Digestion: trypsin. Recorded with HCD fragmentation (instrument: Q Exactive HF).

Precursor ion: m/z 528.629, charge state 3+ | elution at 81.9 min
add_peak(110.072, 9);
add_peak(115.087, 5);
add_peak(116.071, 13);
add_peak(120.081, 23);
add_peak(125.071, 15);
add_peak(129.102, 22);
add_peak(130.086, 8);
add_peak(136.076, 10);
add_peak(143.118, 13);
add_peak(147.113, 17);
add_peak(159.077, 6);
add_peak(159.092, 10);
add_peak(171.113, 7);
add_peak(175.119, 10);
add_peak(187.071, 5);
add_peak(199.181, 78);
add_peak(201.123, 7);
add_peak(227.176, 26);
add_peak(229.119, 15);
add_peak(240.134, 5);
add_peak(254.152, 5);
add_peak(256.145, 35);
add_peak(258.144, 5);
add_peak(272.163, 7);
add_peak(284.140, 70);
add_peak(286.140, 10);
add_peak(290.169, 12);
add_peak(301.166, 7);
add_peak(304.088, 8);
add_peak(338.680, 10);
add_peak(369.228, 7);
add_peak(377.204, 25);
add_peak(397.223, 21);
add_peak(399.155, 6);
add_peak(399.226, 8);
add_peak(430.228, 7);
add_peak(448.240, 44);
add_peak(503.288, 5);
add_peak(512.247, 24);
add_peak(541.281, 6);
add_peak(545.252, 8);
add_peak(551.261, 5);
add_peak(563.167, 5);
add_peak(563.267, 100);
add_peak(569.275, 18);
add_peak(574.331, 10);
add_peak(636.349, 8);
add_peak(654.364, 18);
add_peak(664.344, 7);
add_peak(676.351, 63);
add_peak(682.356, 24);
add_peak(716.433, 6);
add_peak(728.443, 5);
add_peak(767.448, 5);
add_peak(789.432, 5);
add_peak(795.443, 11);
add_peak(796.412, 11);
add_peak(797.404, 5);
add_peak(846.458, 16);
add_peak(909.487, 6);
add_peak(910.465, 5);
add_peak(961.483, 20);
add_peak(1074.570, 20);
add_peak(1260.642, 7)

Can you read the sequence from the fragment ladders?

Charge 3+ and m/z 528.629 put the neutral mass of the precursor at 1582.865 Da.

y ladder as read from the C-terminus, with water plus a proton (19.018) as the base:
y1 147.113: +128.095 = K
y2 290.169: +143.056 = E(+14.02)
y3 377.204: +87.035 = S
y4 448.240: +71.036 = A
y5 563.267: +115.027 = D
y6 676.351: +113.084 = L/I
y7 789.432: +113.081 = L/I
y8 846.458: +57.026 = G
y9 961.483: +115.025 = D
y10 1074.570: +113.087 = L/I
y11 1260.642: +186.072 = W
From the last y ion to the whole peptide (MH+): 323.23 = a gap (residues unknown)

b ions read from the N-terminal end; the starting point is a proton (1.007):
b2 227.176: +226.169 = tentatively L/I + L/I
b? 795.443: +568.267 = a gap (residues unknown)

Joining the ladders at b 227.176 and y 1260.642: 97.06 = P

These singly charged ions give only part of the sequence: <226.169>PWLDGLLDASE[+14.0157]K. I and L are not distinguished.

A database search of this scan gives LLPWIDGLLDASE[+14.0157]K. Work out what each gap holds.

LL weighs 226.168, for the gap of 226.169.
Calculated mass 1582.861 Da; observed 1582.865 Da.

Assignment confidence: 90%
Peak identities: 129.10 y1-H2O | 130.09 y1-NH3 | 143.12 int(GL-CO) | 147.11 y1 | 159.08 int(AS) | 159.09 imm W | 171.11 int(GL) | 187.07 int(DA) | 199.18 a2 | 201.12 int(ID-CO) | 227.18 b2 | 229.12 int(ID) | 256.15 int(PW-CO) | 272.16 y2-H2O | 284.14 int(PW) | 286.14 int(IDG) | 290.17 y2 | 338.68 y6(2+) | 377.20 y3 | 397.22 int(LPW) | 399.23 int(IDGL) | 430.23 y4-H2O | 448.24 y4 | 512.25 int(PWID) | 545.25 y5-H2O | 563.27 y5 | 569.28 int(PWIDG) | 676.35 y6 | 682.36 int(PWIDGL) | 767.45 a7 | 789.43 y7 | 795.44 b7 | 846.46 y8 | 961.48 y9 | 1074.57 y10 | 1260.64 y11